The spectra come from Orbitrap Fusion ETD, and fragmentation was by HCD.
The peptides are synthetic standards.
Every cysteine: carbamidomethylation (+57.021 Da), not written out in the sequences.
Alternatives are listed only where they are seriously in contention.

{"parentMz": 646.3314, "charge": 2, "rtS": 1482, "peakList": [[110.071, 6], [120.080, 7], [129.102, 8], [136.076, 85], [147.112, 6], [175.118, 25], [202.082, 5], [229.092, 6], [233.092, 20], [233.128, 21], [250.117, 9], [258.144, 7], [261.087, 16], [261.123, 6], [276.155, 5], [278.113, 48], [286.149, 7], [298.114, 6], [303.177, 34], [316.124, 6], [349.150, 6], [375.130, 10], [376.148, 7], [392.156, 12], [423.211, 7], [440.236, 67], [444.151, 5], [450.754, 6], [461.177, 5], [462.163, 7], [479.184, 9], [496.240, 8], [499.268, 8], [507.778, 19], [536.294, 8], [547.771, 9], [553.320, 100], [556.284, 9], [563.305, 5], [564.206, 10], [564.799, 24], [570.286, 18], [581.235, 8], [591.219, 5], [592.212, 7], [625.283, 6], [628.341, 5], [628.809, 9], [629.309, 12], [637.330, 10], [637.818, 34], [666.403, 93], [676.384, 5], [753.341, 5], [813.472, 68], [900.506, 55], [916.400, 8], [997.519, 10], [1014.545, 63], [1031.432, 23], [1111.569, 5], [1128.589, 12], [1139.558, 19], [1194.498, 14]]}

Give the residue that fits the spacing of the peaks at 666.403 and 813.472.
The difference is 147.069, which corresponds to phenylalanine (F), residue mass 147.068.

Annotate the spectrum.
y1	175.12
y2	303.18
y3	440.24
y4	553.32
y5	666.40
y6	813.47
y7	900.51
y7 2+	450.75
y8	1014.55
y8 2+	507.78
y9	1128.59
y9 2+	564.80
b2	278.11
b3	392.16
b4	479.18
y2-NH3	286.15
y3-NH3	423.21
y4-NH3	536.29
y8-NH3	997.52
y8-NH3 2+	499.27
y9-NH3	1111.57
y9-NH3 2+	556.28
b2-NH3	261.09
b3-NH3	375.13
b4-H2O	461.18
b4-NH3	462.16
a2	250.12
precursor-H2O 2+	637.33
precursor-NH3 2+	637.82
NS internal	202.08
NN internal	229.09
NNS-H2O internal	298.11
NNS internal	316.12
NSF internal	349.15
immonium H	110.07
immonium F	120.08
immonium Y	136.08

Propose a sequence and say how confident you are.
YNNSFILHQR [secure, 99%]

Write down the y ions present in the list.
y1, y2, y3, y4, y5, y6, y7, y8 and y9.

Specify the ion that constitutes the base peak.
m/z 553.320 is identified as y4, representing the last 4 residues (LHQR), charge 1+.